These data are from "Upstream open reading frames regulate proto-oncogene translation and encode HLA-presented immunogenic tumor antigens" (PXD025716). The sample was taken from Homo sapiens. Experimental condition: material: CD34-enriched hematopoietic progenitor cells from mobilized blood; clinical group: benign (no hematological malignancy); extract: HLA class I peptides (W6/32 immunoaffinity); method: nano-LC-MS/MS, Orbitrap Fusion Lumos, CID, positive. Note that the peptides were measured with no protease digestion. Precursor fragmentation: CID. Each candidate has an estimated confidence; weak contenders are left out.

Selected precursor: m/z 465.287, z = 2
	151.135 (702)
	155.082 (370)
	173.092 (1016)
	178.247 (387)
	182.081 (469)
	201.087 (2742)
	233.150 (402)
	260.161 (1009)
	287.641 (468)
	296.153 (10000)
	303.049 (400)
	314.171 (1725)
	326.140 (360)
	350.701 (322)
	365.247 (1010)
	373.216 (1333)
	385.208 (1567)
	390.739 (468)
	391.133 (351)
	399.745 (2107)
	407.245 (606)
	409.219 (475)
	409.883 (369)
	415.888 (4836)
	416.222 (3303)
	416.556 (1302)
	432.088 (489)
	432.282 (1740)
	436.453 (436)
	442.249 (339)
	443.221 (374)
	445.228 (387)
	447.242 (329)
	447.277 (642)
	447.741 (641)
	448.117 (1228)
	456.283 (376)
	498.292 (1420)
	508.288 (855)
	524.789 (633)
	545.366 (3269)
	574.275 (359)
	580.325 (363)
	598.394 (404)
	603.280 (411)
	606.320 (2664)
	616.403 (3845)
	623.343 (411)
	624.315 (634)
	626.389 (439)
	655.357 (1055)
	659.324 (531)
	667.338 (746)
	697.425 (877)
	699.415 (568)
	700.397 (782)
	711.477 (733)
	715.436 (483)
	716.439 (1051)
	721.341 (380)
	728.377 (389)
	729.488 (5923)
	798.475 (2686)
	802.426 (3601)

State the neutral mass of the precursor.
928.559 Da [(m/z − 1.00728) × 2].

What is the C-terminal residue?
Leucine or isoleucine (L/I)

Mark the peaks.
233.150: y2
432.282: y4
545.366: y5
616.403: y6
729.488: y7
365.247: y7^2
201.087: b2
314.171: b3
385.208: b4
498.292: b5
626.389: b6
697.425: b7
798.475: b8
598.394: y6-H2O
711.477: y7-H2O
173.092: a2
456.283: precursor-H2O^2

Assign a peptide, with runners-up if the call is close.
AELALKATL, probability 99%
Likely co-fragmented peptide: RRYDFFVSRF [z=3] - y3 409.219, y4 508.288, y5 655.357, y6 802.426